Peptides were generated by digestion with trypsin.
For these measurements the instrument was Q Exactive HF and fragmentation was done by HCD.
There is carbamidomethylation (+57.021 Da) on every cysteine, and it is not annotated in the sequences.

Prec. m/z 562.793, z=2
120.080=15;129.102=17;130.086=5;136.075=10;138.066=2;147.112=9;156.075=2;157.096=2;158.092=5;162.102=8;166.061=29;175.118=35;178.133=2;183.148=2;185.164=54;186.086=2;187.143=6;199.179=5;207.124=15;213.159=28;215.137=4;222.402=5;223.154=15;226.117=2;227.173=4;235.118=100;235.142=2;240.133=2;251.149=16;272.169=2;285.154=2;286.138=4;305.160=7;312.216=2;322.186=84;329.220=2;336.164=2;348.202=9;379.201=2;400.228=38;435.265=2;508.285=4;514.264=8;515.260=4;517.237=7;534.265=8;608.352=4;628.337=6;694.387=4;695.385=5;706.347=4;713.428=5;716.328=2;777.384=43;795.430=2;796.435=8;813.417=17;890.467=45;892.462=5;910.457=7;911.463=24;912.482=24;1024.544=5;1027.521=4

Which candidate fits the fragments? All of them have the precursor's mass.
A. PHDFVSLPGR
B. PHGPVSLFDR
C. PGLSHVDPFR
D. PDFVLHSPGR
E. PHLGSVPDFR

PHLGSVPDFR, listed as E. How many b and y ions does each candidate match? 5 for A, 5 for B, 6 for C, 3 for D and 9 for E.

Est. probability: 99%
Interpreted peaks: 120.080 = Imm-F, 158.092 = y1-NH3, 175.118 = y1, 207.124 = a2, 223.154 = int HL-CO, 235.118 = b2, 251.149 = int HL, 305.160 = y2-NH3, 322.186 = y2, 348.202 = b3, 514.264 = y9++, 517.237 = y4-NH3, 534.265 = y4, 777.384 = y7, 890.467 = y8, 1027.521 = y9